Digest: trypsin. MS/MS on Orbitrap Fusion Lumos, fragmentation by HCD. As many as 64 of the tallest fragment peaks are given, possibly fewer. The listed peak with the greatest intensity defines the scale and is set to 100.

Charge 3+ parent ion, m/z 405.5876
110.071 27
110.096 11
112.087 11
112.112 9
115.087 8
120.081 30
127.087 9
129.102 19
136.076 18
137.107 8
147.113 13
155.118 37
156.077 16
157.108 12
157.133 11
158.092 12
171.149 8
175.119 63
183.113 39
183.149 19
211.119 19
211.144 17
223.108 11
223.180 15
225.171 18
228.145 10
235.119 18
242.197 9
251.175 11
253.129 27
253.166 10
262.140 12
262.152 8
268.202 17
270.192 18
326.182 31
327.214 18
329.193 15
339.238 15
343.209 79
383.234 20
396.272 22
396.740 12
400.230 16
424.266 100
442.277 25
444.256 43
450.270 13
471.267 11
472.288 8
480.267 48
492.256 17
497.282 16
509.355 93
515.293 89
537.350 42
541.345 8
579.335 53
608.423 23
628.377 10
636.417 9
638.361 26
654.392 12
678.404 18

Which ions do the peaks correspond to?
424.266 = b4, 509.355 = a5, 175.119 = b3-18^2, 579.335 = y5, 480.267 = y4, 537.350 = b5, 253.129 = y2, 110.071 = imm(H), 608.423 = a6, 396.272 = a4, 327.214 = int. VAR, 270.192 = b2, 235.119 = y2-18, 678.404 = y6, 156.077 = y1, 112.087 = imm(R-17), 253.166 = b2-17, 242.197 = a2, 127.087 = b2-17^2, 636.417 = b6

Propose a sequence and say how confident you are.
1. RLPGIVVARPH: 99%

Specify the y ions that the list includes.
y1, y2, y4, y5 and y6.